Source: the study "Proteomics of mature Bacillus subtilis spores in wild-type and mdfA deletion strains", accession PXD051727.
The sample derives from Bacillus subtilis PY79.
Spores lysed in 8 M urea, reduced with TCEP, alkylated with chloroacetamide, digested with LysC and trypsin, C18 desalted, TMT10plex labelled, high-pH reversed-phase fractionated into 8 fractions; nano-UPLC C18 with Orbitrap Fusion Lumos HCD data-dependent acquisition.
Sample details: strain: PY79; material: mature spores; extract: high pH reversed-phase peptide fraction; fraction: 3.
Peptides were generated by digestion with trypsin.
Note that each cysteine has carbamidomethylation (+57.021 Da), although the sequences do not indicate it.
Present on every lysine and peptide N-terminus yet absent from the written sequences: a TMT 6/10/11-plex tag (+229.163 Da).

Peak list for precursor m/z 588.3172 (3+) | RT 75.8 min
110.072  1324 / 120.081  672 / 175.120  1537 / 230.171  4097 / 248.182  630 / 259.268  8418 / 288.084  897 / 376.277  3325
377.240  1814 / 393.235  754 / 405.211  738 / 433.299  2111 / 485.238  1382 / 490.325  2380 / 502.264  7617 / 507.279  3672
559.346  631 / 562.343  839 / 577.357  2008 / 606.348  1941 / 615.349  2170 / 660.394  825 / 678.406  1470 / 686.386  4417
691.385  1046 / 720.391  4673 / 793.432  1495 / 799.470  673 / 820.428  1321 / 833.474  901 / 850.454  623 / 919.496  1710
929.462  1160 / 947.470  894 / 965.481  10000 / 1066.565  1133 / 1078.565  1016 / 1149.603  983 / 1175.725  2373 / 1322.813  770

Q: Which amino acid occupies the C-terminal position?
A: It is arginine (R).

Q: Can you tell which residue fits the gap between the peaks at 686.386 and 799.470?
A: Peak-to-peak difference 113.084; matches leucine or isoleucine (L/I), residue mass 113.084.

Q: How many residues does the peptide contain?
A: It contains 14 residues.

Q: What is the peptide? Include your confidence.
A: FISTNGDIAIPTER, probability 90%

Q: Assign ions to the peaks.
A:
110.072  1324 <unknown> / 120.081  672 <F immonium> / 175.120  1537 <y1> / 230.171  4097 <intact tag> / 248.182  630 <unknown> / 259.268  8418 <unknown> / 288.084  897 <unknown> / 376.277  3325 <unknown>
377.240  1814 <b1> / 393.235  754 <unknown> / 405.211  738 <y3> / 433.299  2111 <unknown> / 485.238  1382 <y4-NH3> / 490.325  2380 <b2> / 502.264  7617 <y4> / 507.279  3672 <unknown>
559.346  631 <b3-H2O> / 562.343  839 <unknown> / 577.357  2008 <b3> / 606.348  1941 <unknown> / 615.349  2170 <y5> / 660.394  825 <b4-H2O> / 678.406  1470 <b4> / 686.386  4417 <y6>
691.385  1046 <unknown> / 720.391  4673 <unknown> / 793.432  1495 <unknown> / 799.470  673 <y7> / 820.428  1321 <unknown> / 833.474  901 <unknown> / 850.454  623 <unknown> / 919.496  1710 <unknown>
929.462  1160 <unknown> / 947.470  894 <b7-NH3> / 965.481  10000 <unknown> / 1066.565  1133 <unknown> / 1078.565  1016 <unknown> / 1149.603  983 <unknown> / 1175.725  2373 <unknown> / 1322.813  770 <unknown>

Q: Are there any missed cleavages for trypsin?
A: None present.

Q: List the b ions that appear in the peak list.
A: b1, b2, b3 and b4.